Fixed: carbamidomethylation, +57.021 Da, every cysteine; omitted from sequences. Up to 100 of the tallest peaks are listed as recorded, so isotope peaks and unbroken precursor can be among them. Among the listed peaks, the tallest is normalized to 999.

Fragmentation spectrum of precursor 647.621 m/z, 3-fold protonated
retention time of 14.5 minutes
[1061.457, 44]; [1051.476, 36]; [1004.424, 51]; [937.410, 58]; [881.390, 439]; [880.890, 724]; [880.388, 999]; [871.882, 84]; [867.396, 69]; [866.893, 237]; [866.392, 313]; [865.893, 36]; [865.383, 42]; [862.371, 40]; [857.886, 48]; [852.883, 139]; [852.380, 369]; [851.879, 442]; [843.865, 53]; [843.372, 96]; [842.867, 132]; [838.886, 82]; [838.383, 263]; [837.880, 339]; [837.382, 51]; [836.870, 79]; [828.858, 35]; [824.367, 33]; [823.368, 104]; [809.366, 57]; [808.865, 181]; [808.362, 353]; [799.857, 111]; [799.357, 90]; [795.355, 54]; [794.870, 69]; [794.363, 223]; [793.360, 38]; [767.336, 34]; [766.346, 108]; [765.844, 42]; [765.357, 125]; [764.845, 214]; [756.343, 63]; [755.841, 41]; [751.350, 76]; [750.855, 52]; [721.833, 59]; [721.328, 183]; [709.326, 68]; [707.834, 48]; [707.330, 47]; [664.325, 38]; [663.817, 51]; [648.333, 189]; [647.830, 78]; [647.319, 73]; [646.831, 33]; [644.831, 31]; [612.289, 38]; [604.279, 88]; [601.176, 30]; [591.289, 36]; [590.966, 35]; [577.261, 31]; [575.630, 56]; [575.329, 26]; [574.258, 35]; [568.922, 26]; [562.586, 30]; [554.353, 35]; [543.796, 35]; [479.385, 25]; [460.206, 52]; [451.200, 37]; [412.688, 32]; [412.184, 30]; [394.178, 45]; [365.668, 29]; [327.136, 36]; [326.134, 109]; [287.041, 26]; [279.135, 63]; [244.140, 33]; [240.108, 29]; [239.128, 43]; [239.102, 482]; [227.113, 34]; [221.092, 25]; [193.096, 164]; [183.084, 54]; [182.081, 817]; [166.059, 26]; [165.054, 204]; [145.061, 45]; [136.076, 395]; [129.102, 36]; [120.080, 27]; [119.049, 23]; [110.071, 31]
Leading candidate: SRFSSSGGGGGGGRFSSSSGY
Certainty: 0.99
Mods: none | Theoretical neutral mass: 1939.8409 Da | Cleavages seen: 12 of 20 | Organism: Homo sapiens | Measured neutral mass: 1939.841 Da
Explained peaks: 120.080 imm F | 136.076 imm Y | 145.061 internal SG | 182.081 y(1) | 183.084 y(1) iso1 | 221.092 y(2)-H2O | 227.113 b(2)-NH3 | 239.102 y(2) | 240.108 y(2) iso1 | 244.140 b(2) | 326.134 y(3) | 327.136 y(3) iso1 | 412.184 b(9)^2 | 460.206 b(11)-H2O^2 | 604.279 b(14)^2 | 709.326 b(7) | 721.328 b(16)^2 | 721.833 b(16)^2 iso1 | 755.841 b(17)-H2O^2 | 756.343 b(17)-H2O^2 iso1 | 764.845 b(17)^2 | 766.346 b(8) | 799.357 b(18)-H2O^2 | 799.857 b(18)-H2O^2 iso1 | 808.362 b(18)^2 | 808.865 b(18)^2 iso1 | 809.366 b(18)^2 iso2 | 823.368 b(9) | 824.367 b(9) iso1 | 842.867 b(19)-H2O^2 | 843.372 b(19)-H2O^2 iso1 | 851.879 b(19)^2 | 852.380 b(19)^2 iso1 | 852.883 b(19)^2 iso2 | 862.371 b(10)-H2O | 871.882 b(20)-NH3^2 | 880.388 b(10) | 881.390 b(10) iso1 | 937.410 b(11) | 1061.457 y(11)

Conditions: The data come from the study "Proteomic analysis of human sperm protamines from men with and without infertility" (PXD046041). The sample derives from Homo sapiens. Cleaved with chymotrypsin. Data were collected on Orbitrap Fusion Lumos.